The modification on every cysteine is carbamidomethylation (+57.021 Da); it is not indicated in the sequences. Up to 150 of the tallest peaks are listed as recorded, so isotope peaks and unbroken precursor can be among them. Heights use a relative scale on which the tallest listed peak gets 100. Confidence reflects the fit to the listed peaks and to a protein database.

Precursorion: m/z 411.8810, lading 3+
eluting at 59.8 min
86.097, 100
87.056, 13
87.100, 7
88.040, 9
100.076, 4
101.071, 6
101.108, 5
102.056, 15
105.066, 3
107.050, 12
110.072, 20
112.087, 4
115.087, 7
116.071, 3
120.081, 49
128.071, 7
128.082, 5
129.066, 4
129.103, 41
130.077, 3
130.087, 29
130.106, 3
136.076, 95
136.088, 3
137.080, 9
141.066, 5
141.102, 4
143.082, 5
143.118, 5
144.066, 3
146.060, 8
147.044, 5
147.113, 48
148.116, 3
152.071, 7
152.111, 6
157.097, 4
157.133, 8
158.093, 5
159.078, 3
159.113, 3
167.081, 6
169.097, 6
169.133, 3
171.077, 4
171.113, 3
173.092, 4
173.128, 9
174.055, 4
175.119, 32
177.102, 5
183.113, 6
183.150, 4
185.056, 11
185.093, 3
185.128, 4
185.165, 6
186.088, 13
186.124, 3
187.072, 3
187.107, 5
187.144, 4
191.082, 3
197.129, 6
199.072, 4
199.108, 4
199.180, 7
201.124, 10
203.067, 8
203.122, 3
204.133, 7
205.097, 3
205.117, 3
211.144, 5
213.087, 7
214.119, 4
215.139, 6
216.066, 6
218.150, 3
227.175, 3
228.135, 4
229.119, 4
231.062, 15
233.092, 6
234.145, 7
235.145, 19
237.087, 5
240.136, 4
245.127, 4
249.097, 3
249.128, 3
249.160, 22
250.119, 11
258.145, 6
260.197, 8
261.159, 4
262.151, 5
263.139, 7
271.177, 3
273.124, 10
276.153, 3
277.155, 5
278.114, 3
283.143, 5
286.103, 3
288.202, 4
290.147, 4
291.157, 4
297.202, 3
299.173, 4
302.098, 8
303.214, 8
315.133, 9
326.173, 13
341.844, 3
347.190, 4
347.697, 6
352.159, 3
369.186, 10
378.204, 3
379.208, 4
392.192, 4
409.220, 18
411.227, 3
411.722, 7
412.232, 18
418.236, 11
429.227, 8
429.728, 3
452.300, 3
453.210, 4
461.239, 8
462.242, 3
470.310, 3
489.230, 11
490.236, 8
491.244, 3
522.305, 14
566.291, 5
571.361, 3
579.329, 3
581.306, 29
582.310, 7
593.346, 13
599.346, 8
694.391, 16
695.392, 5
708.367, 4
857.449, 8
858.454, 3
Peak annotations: 86.097 is Imm-L/I; 87.056 is a1; 87.100 is Imm-L/I isotope; 88.040 is Imm-D; 101.108 is Imm-K; 112.087 is Imm-R-NH3; 129.103 is y1-H2O; 130.087 is y1-NH3; 130.106 is y1-H2O isotope; 136.076 is Imm-Y; 137.080 is Imm-Y isotope; 147.113 is y1; 148.116 is y1 isotope; 152.111 is y2++; 250.119 is a2; 278.114 is b2; 291.157 is y4++; 303.214 is y2; 347.697 is y5++; 418.236 is y3; 429.227 is y6++; 429.728 is y6++ isotope; 581.306 is y4; 582.310 is y4 isotope; 694.391 is y5; 695.392 is y5 isotope; 857.449 is y6; 858.454 is y6 isotope
Sequence: NYVYLYDRK
Confidence: 98%
Mass error: +1.8 ppm; Intensity explained: 38%; Cleavages seen: 7 of 8; Protein match: NADH dehydrogenase [ubiquinone] 1 beta subcomplex subunit 3 (ndub-3, Q18095); Organism: Caenorhabditis elegans; Stretches of unproven order: N1-Y2

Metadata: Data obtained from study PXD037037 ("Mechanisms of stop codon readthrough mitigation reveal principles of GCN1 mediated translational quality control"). Species listed for the study: Caenorhabditis elegans and Homo sapiens. Digestion was done with trypsin. Data were collected with HCD fragmentation on Q Exactive HF.